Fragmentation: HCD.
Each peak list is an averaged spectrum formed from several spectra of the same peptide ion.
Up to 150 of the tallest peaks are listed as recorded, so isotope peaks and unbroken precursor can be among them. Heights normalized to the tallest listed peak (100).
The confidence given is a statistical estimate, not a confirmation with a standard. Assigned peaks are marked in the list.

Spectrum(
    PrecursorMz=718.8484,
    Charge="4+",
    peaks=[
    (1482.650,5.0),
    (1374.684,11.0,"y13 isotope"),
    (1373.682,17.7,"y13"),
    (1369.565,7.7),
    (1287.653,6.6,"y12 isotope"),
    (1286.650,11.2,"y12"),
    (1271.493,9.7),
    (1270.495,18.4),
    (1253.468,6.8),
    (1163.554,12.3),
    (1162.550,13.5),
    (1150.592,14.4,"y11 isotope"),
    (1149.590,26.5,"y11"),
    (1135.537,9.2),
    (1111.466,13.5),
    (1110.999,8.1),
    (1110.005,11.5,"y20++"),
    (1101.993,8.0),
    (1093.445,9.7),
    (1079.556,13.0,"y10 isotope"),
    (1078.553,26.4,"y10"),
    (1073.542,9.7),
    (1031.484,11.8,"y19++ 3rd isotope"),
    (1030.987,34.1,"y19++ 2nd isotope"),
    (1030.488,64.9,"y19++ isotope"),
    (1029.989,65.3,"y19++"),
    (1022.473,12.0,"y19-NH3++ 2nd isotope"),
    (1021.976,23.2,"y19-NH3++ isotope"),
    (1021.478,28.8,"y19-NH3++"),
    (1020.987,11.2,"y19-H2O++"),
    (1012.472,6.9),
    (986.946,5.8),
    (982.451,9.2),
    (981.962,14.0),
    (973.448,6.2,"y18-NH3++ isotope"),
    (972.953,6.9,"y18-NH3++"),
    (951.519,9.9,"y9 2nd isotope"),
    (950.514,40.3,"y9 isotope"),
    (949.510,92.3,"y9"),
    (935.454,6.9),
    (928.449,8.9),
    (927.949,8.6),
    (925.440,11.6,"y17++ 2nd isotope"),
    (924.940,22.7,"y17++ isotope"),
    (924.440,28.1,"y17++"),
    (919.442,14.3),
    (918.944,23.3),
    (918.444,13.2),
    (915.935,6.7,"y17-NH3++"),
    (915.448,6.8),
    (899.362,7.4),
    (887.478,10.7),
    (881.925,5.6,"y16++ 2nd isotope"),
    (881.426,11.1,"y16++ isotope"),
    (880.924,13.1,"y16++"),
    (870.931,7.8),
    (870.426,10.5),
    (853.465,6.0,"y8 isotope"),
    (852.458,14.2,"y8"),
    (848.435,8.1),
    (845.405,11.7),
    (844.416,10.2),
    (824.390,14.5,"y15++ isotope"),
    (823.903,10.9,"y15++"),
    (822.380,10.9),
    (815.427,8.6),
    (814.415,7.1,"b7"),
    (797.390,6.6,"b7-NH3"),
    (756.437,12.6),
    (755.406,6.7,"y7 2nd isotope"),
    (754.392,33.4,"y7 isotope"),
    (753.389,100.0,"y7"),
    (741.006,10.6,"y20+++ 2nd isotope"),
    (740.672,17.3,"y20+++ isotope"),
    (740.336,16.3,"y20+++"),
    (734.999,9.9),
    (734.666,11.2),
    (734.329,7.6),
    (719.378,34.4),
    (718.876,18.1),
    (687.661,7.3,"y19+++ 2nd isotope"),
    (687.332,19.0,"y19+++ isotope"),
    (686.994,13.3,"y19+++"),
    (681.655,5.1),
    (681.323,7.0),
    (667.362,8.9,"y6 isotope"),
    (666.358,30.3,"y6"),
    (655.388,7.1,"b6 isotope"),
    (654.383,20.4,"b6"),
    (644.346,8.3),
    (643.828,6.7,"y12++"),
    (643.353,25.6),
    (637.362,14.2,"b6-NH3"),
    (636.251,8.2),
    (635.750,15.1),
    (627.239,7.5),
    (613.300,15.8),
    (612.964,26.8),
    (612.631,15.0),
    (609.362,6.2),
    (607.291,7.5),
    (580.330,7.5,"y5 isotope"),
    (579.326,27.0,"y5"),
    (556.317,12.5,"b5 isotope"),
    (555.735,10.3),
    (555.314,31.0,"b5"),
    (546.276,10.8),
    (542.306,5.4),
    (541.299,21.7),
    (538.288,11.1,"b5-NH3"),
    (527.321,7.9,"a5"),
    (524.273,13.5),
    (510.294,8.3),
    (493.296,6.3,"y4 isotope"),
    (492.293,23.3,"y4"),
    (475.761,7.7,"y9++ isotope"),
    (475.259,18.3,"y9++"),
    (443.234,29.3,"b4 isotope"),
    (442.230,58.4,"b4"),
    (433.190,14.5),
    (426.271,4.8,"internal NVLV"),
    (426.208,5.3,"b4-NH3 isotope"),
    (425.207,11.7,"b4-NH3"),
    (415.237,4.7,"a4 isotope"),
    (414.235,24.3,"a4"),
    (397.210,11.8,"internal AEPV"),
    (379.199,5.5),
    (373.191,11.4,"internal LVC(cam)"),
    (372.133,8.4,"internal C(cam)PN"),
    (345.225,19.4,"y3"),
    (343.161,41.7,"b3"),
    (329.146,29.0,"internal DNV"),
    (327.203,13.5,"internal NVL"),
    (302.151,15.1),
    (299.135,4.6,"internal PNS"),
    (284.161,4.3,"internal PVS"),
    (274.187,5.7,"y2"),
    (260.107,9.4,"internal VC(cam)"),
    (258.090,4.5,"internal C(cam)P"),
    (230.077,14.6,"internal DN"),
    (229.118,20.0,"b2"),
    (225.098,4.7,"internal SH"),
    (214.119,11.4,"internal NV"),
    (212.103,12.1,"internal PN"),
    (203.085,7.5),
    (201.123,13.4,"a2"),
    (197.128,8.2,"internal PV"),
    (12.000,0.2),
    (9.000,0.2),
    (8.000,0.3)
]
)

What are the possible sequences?
IDNVLVC(cam)PNSNC(cam)ISHAEPVSSSFAVR
Estimated confidence: 0.99

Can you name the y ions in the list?
y2, y3, y4, y5, y6, y7, y8, y9, y10, y11, y12, y13, y15, y16, y17, y19 and y20.